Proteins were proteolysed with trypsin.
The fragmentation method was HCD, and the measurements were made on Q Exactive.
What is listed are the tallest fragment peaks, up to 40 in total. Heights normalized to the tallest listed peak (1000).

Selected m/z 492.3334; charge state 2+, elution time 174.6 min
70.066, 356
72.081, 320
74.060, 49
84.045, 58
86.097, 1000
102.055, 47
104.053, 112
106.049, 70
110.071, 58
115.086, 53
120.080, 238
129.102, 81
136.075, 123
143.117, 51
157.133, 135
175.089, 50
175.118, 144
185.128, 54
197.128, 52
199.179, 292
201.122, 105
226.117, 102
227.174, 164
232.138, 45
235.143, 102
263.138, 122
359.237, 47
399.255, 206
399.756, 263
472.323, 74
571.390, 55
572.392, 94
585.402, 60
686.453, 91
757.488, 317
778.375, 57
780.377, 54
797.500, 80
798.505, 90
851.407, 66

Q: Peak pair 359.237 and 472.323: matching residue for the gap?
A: Measured gap 113.086 versus residue mass 113.084: a match to leucine or isoleucine (L/I).

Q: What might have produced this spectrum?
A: LLATIILAR (0.99)

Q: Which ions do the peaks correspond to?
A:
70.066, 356 ?
72.081, 320 ?
74.060, 49 imm T
84.045, 58 ?
86.097, 1000 imm L/I
102.055, 47 ?
104.053, 112 ?
106.049, 70 ?
110.071, 58 ?
115.086, 53 ?
120.080, 238 ?
129.102, 81 ?
136.075, 123 ?
143.117, 51 ?
157.133, 135 LA-CO internal
175.089, 50 ?
175.118, 144 y1
185.128, 54 LA internal
197.128, 52 ?
199.179, 292 a2
201.122, 105 ?
226.117, 102 ?
227.174, 164 b2
232.138, 45 ?
235.143, 102 ?
263.138, 122 ?
359.237, 47 y3
399.255, 206 b4
399.756, 263 ?
472.323, 74 y4
571.390, 55 ?
572.392, 94 ?
585.402, 60 y5
686.453, 91 y6
757.488, 317 y7
778.375, 57 ?
780.377, 54 ?
797.500, 80 ?
798.505, 90 ?
851.407, 66 ?

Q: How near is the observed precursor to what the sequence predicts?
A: The m/z should be 492.3342 in theory, so the error is -1.7 ppm.

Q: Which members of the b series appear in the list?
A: b2 and b4.

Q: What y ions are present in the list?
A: y1, y3, y4, y5, y6 and y7.